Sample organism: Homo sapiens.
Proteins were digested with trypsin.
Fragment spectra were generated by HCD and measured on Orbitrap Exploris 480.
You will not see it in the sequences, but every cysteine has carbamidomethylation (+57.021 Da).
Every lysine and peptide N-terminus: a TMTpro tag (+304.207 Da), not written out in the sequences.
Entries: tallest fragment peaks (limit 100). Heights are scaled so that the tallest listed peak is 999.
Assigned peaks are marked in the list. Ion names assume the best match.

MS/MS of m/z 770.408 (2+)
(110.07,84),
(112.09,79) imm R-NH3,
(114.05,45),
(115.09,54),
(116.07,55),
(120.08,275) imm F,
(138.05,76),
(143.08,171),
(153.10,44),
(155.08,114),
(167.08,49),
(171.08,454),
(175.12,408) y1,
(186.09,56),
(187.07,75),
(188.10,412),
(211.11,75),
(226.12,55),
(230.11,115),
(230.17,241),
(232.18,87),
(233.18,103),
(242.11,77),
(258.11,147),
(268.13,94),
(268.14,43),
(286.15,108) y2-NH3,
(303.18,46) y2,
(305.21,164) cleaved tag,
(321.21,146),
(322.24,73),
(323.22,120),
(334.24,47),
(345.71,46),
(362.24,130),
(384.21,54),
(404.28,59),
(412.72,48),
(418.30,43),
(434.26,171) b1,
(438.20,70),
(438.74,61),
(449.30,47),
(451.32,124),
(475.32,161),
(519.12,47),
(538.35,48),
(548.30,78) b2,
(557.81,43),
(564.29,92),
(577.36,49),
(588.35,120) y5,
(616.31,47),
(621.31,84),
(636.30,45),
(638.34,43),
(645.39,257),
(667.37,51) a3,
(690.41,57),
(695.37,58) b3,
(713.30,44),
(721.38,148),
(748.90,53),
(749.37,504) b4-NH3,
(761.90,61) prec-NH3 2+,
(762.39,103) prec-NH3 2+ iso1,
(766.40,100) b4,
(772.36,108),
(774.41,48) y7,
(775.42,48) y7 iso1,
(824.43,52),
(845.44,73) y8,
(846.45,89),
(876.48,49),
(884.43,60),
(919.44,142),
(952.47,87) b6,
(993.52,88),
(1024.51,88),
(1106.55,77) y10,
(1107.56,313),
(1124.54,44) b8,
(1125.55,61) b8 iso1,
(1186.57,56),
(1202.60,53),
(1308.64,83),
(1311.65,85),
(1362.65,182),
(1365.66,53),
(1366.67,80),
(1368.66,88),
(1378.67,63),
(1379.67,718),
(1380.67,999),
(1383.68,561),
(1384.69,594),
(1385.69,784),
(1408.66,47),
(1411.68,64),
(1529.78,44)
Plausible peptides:
1. ENFAGEATLQR | 99%
PTMs: only the fixed ones
Calculated monoisotopic mass: 1538.8014 Da
Explained intensity: 21%
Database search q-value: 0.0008
Species: Homo sapiens